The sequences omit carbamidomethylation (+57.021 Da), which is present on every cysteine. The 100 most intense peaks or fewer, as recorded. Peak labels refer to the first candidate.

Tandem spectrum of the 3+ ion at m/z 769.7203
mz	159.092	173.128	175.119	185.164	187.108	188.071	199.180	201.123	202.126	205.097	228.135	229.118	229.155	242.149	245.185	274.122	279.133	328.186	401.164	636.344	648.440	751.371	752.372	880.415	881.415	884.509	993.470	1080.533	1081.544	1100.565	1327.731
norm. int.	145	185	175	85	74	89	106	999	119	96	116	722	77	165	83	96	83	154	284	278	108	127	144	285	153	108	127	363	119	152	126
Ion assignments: [(175.119, "y1"), (187.108, "internal VS"), (201.123, "a2"), (202.126, "a2 isotope"), (228.135, "internal LN"), (229.118, "b2"), (242.149, "internal IQ"), (328.186, "b3"), (636.344, "y5"), (751.371, "y6"), (880.415, "y7"), (881.415, "y7 isotope"), (1080.533, "y9"), (1081.544, "y9 isotope")]
Putative peptide: DLVSDIQAAGGTVSLEDLNSFR
ID confidence: fairly high
PTMs: none
Monoisotopic mass: 2306.1390 Da
Error: +0.0 ppm
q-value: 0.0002
Protein match: Glutathione hydrolase (ggt5a, E9QDV5)
Species: Danio rerio

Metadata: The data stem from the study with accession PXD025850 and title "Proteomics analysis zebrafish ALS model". The sample under study is from Danio rerio. Sample details: material: whole larvae; time: 6 days post fertilization. Digestion was done with trypsin. Note that the instrument was Q Exactive.